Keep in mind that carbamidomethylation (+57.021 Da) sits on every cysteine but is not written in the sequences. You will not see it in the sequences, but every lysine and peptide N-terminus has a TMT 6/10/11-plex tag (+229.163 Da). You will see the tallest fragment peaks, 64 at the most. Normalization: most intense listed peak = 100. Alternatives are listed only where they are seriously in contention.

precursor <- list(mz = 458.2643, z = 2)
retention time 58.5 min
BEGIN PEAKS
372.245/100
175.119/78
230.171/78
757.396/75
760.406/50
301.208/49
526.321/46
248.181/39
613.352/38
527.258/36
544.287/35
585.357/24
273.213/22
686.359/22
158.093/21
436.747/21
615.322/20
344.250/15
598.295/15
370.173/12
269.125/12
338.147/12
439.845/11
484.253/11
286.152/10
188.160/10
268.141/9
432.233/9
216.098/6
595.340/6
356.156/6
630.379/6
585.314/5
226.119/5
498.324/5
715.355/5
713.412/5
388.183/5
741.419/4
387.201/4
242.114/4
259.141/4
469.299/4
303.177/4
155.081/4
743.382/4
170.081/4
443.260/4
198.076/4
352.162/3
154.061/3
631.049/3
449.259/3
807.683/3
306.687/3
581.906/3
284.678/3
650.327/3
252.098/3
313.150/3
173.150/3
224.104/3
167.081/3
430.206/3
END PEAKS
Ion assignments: {"y1 +R": 175.12, "y2 +Q": 303.18, "y5 +PGS": 544.29, "y6 +A": 615.32, "b1 +A": 301.21, "b2 +A": 372.25, "b3 +P": 469.30, "b4 +G": 526.32, "b5 +S": 613.35, "y1-NH3": 158.09, "y2-NH3": 286.15, "y4-NH3": 430.21, "y5-NH3": 527.26, "y6-NH3": 598.30, "b5-H2O": 595.34, "a1": 273.21, "a2": 344.25, "a4": 498.32, "a5": 585.36, "prec-H2O++": 449.26, "PG internal": 155.08, "SQ internal": 216.10, "PGS-H2O internal": 224.10, "APG internal": 226.12, "PGS internal": 242.11, "APGS internal": 313.15, "PGSQ internal": 370.17, "cleaved tag": 230.17}
What it could be:
1. AAPGSQR (confident)
Formula: C35[13C]4H67N12[15N]O12; Calculated mass: 914.5137 Da; Explained intensity: 63%; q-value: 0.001; Measured neutral mass: 914.514 Da

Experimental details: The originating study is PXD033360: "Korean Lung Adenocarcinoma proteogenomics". The sample originates from Homo sapiens. Sample conditions: material: lung tissue; clinical group: never-smoker lung adenocarcinoma without EGFR or ALK alteration; extract: tryptic peptides, high-pH reversed-phase fraction, global proteome; fraction: 1. Enzyme used for proteolysis: trypsin. Instrument used: Q Exactive. Fragmentation used: HCD.